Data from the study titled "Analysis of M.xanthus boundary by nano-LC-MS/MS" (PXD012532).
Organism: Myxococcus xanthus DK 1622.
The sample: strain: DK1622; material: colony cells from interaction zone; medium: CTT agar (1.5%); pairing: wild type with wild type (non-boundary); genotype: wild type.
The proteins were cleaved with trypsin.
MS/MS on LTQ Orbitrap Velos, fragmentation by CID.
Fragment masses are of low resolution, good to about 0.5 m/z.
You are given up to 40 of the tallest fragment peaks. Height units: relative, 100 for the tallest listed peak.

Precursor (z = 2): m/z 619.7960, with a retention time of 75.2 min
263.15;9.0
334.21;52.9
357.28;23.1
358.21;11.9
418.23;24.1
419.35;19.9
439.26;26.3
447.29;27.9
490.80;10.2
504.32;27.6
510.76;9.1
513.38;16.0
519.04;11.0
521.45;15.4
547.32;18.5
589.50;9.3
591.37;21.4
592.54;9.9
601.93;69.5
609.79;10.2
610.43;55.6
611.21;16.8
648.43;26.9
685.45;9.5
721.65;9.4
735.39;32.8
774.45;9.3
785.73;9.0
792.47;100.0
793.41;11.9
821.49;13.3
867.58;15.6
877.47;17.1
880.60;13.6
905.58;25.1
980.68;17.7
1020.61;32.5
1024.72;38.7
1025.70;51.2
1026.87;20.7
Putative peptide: AFDLGSTEWGR 0.99
Explained intensity: 53% | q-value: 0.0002 | Source protein: ABC transporter substrate-binding protein (MXAN_6985, Q1CWX4) | Protein positions: 123-133 | Organism: Myxococcus xanthus | Observed mass: 1237.577 Da | Residues the ladder does not order: A1-F2, W9-R11
Marked peaks:
- y_3 +WGR, 418.23
- y_4 +E, 547.32
- y_5 +T, 648.43
- y_6 +S, 735.39
- y_7 +G, 792.47
- y_8 +L, 905.58
- y_9 +D, 1020.61
- y_9^2+, 510.76
- b_3 +AFD, 334.21
- b_4 +L, 447.29
- b_5 +G, 504.32
- b_6 +S, 591.37
- b_8 +TE, 821.49
- y_7-H2O, 774.45
- precursor-H2O^2+, 610.43
- b_6 M+1, 592.54
- y_7 M+1, 793.41